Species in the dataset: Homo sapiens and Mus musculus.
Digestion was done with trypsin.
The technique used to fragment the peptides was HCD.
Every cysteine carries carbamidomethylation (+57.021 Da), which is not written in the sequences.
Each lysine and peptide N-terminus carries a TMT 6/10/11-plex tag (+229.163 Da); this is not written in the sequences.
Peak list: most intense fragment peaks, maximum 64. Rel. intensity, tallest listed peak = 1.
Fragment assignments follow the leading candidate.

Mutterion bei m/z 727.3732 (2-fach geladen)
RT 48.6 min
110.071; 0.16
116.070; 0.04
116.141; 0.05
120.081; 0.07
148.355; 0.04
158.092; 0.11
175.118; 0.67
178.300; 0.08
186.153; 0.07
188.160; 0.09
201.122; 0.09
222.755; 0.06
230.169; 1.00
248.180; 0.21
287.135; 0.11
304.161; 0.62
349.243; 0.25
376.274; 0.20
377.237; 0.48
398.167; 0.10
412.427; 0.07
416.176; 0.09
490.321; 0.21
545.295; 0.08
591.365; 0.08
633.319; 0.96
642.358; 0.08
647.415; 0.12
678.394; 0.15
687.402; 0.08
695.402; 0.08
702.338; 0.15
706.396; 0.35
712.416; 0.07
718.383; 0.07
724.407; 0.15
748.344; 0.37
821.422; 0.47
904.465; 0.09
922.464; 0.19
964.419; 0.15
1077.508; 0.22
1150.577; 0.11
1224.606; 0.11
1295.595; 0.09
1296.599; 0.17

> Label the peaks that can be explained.
175.118 y1, 304.161 y2, 633.319 y5, 748.344 y6, 964.419 y8, 1077.508 y9, 377.237 b1, 490.321 b2, 591.365 b3, 706.396 b4, 821.422 b5, 922.464 b6, 1150.577 b8, 158.092 y1-NH3, 287.135 y2-NH3, 416.176 y3-NH3, 904.465 b6-H2O, 349.243 a1, 201.122 internal TV, 120.081 F immonium, 230.169 cleaved tag

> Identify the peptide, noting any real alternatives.
FITDN[Deamidated]TVEER (confidence 99%)

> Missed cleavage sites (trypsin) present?
None were missed.

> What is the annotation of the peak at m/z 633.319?
Peak at m/z 633.319, assigned y5: the last 5 residues (TVEER), charge 1+.